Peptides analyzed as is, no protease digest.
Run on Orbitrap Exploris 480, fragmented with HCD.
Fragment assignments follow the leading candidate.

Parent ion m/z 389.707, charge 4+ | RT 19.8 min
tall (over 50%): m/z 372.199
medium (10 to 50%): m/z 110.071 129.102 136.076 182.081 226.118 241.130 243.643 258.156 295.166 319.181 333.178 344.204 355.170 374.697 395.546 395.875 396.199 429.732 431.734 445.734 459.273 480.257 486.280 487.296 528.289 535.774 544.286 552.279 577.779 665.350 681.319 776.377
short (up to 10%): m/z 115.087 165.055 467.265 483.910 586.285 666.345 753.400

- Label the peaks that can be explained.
  y1 = 182.08, y2 = 295.17, y7^2 = 429.73, y8^2 = 480.26, y9^2 = 544.29, y10^3 = 395.55, b2 = 258.16, b3 = 372.20, y9-17^2 = 535.77, b2-17 = 241.13, b3-17 = 355.17, a3 = 344.20, int PQ = 226.12, immonium H = 110.07, immonium Y = 136.08

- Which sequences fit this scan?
  TRNPQTARQAHLY
Confidence: 0.99

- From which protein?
  Pyruvate kinase PKM (PKM, P14618, Homo sapiens), residues 454 to 466.

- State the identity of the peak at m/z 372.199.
  Ion b3 is the peak at m/z 372.199: the first 3 residues (TRN), charge 1+.